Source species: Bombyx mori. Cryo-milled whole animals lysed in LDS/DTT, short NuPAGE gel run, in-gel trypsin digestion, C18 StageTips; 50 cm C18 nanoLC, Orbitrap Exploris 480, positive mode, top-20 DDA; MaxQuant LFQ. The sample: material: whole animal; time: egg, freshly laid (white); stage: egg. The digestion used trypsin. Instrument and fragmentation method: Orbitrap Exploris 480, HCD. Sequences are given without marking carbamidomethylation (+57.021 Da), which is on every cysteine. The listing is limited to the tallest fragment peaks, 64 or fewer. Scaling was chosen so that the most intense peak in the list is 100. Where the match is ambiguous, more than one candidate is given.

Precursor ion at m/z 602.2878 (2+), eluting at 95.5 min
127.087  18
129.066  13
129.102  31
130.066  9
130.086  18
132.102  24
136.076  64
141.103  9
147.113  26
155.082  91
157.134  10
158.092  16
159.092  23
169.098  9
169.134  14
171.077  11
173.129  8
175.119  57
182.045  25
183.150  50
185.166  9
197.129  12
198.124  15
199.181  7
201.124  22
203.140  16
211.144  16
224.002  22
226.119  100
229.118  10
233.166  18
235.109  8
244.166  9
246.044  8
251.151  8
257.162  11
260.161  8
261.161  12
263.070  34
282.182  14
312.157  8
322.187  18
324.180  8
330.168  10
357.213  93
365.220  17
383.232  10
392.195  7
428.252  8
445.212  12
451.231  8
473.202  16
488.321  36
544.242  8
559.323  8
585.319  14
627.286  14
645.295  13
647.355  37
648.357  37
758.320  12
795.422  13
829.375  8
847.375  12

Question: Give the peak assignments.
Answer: y1 +L at 132.10 | y2 +A at 203.14 | y3 +G at 260.16 | y4 +P at 357.21 | y5 +A at 428.25 | b2 +DM[+15.9949] at 263.07 | b4 +PI at 473.20 | b5 +A at 544.24 | b6 +T at 645.30 | b8 +MA at 847.38 | b6-H2O at 627.29 | b7-H2O at 758.32 | a4 at 445.21

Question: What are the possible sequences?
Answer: DM[+15.9949]PIATMAPGAL
Certainty: high
Close rivals: none

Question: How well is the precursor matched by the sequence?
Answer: m/z (calc) = 602.2910; error = -5.4 ppm.

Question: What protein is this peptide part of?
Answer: Vitellogenin (VG, Q27309), residues 1415 to 1426; it is shared, with other genes numbering 1.

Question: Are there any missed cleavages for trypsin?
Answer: Count: 0.